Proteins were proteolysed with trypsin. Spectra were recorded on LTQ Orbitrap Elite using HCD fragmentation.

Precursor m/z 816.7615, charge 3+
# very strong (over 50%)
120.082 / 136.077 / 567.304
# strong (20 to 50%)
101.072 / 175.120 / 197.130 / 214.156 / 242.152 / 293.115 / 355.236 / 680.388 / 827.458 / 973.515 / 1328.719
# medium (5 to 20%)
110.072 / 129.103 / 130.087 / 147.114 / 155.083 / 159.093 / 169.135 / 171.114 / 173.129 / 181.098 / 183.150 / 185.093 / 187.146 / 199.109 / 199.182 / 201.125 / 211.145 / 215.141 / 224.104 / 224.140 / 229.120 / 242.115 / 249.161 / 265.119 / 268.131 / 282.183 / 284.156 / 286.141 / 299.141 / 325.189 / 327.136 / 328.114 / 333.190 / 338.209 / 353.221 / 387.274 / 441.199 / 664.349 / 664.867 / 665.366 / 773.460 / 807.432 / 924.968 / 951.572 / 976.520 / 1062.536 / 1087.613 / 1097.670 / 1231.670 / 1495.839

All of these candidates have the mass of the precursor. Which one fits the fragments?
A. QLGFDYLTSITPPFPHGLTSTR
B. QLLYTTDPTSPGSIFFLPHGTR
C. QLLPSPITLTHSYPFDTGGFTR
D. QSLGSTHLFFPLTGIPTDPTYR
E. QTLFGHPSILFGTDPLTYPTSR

Choice B (QLLYTTDPTSPGSIFFLPHGTR).

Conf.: 99%
Explained peaks: 101.072 a1, 110.072 Imm-H, 120.082 Imm-F, 136.077 Imm-Y, 155.083 int PG, 171.114 int PT-CO, 173.129 int SI-CO, 175.120 y1, 181.098 int PT-H2O, 183.150 int LP-CO, 185.093 int SP, 199.109 int PT, 201.125 int SI, 211.145 int LP, 214.156 a2, 224.104 int SPG-H2O, 224.140 b2-H2O, 242.115 int SPG, 242.152 b2, 265.119 int YT, 268.131 int PTS-H2O, 284.156 y5++, 286.141 int PTS, 333.190 y3, 338.209 b3-NH3, 355.236 b3, 567.304 y5, 664.867 y12++, 665.366 y12++ 13C, 680.388 y6, 807.432 y15++, 827.458 y7, 1087.613 y9, 1231.670 y11, 1328.719 y12